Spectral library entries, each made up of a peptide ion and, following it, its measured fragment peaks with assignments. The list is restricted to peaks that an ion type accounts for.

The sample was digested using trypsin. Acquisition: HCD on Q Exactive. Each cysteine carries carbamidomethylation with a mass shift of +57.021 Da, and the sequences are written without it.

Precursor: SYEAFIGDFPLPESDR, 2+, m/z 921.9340
120.081   63 <Imm-F> | 136.076   16 <Imm-Y> | 175.119   29 <y1> |
201.087   14 <int. EA> | 219.113   8 <int. AF> | 223.107   58 <a2> |
251.102   45 <b2> | 293.112   9 <int. YE> | 348.152   9 <int. EAF> |
362.134   10 <b3-18> | 364.149   17 <int. YEA> | 377.177   16 <y3> |
380.144   36 <b3> | 433.167   19 <b4-18> | 451.181   37 <b4> |
570.252   8 <a5> | 580.236   15 <b5-18> | 586.243   11 <y5-17> |
598.251   13 <b5> | 603.272   52 <y5> | 813.408   69 <y7> |
960.477   85 <y8> | 1075.500   18 <y9> | 1132.525   100 <y10> |
1245.611   42 <y11> | 1392.666   15 <y12>
ID confidence: 99%

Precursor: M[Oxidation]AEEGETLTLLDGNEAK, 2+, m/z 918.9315
129.102   8 <y1-18> | 130.086   5 <y1-17> | 147.113   12 <y1> |
155.081   27 <b2-64> | 187.071   7 <int. EG> | 191.085   59 <a2> |
201.087   7 <int. AE> | 215.139   4 <int. TL> | 218.149   22 <y2> |
219.079   100 <b2> | 241.081   7 <int. EE-18> | 259.093   12 <int. EE> |
284.124   28 <b3-64> | 298.101   7 <int. EEG-18> | 316.111   8 <int. EEG> |
329.182   9 <y3-18> | 330.109   10 <b3-18> | 347.191   6 <y3> |
348.122   81 <b3> | 413.167   11 <b4-64> | 459.154   5 <b4-18> |
461.234   9 <y4> | 470.185   4 <b5-64> | 477.165   18 <b4> |
516.176   7 <b5-18> | 518.255   76 <y5> | 534.182   4 <b5> |
599.227   11 <b6-64> | 616.253   5 <y6-17> | 633.284   57 <y6> |
663.225   5 <b6> | 729.346   4 <y7-17> | 746.373   46 <y7> |
764.269   4 <b7> | 842.421   5 <y8-17> | 859.456   34 <y8> |
960.503   57 <y9> | 1073.589   28 <y10> | 1174.628   43 <y11> |
1303.665   10 <y12> | 1360.694   34 <y13> | 1471.710   6 <y14-18> |
1489.736   18 <y14> | 1618.772   7 <y15>
ID confidence: 99%

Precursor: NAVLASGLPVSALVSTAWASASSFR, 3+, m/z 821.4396
120.081   5 <Imm-F> | 158.092   21 <a2> | 159.091   22 <Imm-W> |
169.133   11 <int. PV-28> | 175.119   12 <y1> | 185.165   4 <int. VL-28> |
186.087   39 <b2> | 197.128   7 <int. PV> | 213.160   4 <int. VL> |
257.160   12 <a3> | 266.148   8 <int. PVS-18> | 267.146   8 <b3-18> |
268.129   10 <b3-17> | 272.161   6 <int. LAS> | 284.160   9 <int. PVS> |
285.155   100 <b3> | 329.183   8 <int. LASG> | 371.227   7 <int. VLAS> |
398.241   17 <b4> | 409.218   13 <y3> | 468.282   15 <int. PVSAL> |
496.249   19 <y4> | 556.304   7 <b6> | 567.285   13 <y5> |
595.322   7 <b7-18> | 613.328   6 <b7> | 654.315   46 <y6> |
708.400   6 <b8-18> | 709.380   7 <b8-17> | 725.354   44 <y7> |
893.421   5 <y8-18> | 911.435   79 <y8> | 982.471   34 <y9> |
1083.531   18 <y10> | 1170.548   58 <y11> | 1269.620   21 <y12> |
1382.691   9 <y13> | 1540.749   7 <y15> | 1736.895   8 <y17>
ID confidence: 99%

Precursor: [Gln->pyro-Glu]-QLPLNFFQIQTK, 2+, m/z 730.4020
120.081   14 <Imm-F> | 129.102   16 <y1-18> | 130.086   10 <y1-17> |
147.113   15 <y1> | 183.149   89 <int. LP-28> | 197.128   10 <a2> |
211.144   40 <int. LP> | 230.149   6 <y2-18> | 234.124   10 <int. NF-28> |
242.149   7 <int. QI> | 248.160   32 <y2> | 262.117   13 <int. NF> |
276.133   16 <int. FQ> | 295.145   4 <int. FF> | 322.175   45 <b3> |
325.186   100 <int. PLN> | 343.198   6 <int. IQT> | 358.208   27 <y3-18> |
359.192   24 <y3-17> | 370.209   5 <int. QIQ> | 376.219   27 <y3> |
389.216   5 <int. FQI> | 407.265   6 <a4> | 409.188   8 <int. NFF> |
423.205   14 <int. FFQ> | 435.260   5 <b4> | 472.253   14 <int. PLNF> |
489.302   34 <y4> | 517.276   4 <int. FQIQ> | 537.244   8 <int. NFFQ> |
549.302   7 <b5> | 599.350   5 <y5-18> | 600.337   12 <y5-17> |
609.833   12 <y10-17(2+)> | 617.361   24 <y5> | 618.345   12 <y10(2+)> |
619.327   6 <int. PLNFF> | 696.372   33 <b6> | 747.382   10 <int. PLNFFQ> |
764.428   57 <y6> | 911.497   37 <y7> | 1008.512   15 <y8-17> |
1025.542   47 <y8> | 1121.594   8 <y9-17>
ID confidence: 99%

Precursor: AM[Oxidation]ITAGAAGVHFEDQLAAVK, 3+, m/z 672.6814
110.071   20 <Imm-H> | 120.081   9 <Imm-F> | 129.102   41 <y1-18> |
130.086   27 <y1-17> | 147.112   49 <y1> | 155.081   20 <b2-64> |
219.079   100 <b2> | 230.114   8 <int. TAG> | 242.149   12 <int. AAV> |
246.181   17 <y2> | 268.165   10 <b3-64> | 317.217   16 <y3> |
332.163   11 <b3> | 388.253   11 <y4> | 415.197   6 <b4-18> |
501.337   9 <y5> | 579.302   18 <y10(2+)> | 629.388   7 <y6> |
657.338   7 <y12(2+)> | 692.861   7 <y13(2+)> | 756.894   22 <y15(2+)> |
792.405   15 <y16(2+)> | 842.935   21 <y17(2+)> | 873.461   8 <y8> |
899.481   19 <y18(2+)> | 1020.530   20 <y9> | 1157.603   22 <y10>
ID confidence: 99%